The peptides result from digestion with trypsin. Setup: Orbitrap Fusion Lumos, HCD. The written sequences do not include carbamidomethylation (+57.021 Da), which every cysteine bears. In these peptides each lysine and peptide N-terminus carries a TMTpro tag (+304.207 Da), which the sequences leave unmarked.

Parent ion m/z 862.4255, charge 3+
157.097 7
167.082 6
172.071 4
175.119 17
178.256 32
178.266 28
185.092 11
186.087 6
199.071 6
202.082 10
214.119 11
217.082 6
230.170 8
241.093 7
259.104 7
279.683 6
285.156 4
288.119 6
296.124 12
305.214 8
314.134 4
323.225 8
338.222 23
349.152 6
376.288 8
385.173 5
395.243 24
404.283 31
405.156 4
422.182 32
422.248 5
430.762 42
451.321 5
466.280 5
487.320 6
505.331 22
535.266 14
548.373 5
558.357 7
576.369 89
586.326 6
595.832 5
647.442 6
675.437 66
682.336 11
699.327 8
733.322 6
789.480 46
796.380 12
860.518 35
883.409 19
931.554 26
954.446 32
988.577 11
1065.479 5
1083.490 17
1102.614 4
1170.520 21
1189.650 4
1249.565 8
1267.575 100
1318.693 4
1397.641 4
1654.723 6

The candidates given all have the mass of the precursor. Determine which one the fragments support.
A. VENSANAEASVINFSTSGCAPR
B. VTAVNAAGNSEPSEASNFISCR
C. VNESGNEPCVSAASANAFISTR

Option B: VTAVNAAGNSEPSEASNFISCR. Count of matched b and y ions: 2 for A, 22 for B and 2 for C.

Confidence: 99%
Annotated peaks:
mz,ion
157.097,internal-PS-28
167.082,internal-PS-18
172.071,internal-GN
175.119,y1
185.092,internal-PS
186.087,internal-NA
199.071,internal-SE-18
202.082,internal-NS
214.119,internal-VN
217.082,internal-SE
241.093,internal-GNS-18
259.104,internal-GNS
285.156,internal-AVN
288.119,internal-SEA
296.124,internal-SEP-18
305.214,tag ion
314.134,internal-SEP
349.152,internal-SNF
376.288,a1
385.173,internal-PSEA
404.283,b1
405.156,y3-17
422.182,y3
487.320,b2-18
505.331,b2
535.266,y4
548.373,a3
558.357,b3-18
576.369,b3
647.442,a4
675.437,b4
682.336,y5
733.322,y13-18^2
789.480,b5
796.380,y6
860.518,b6
883.409,y7
931.554,b7
954.446,y8
988.577,b8
1065.479,y9-18
1083.490,y9
1102.614,b9
1170.520,y10
1189.650,b10
1249.565,y11-18
1267.575,y11
1318.693,b11
1654.723,y15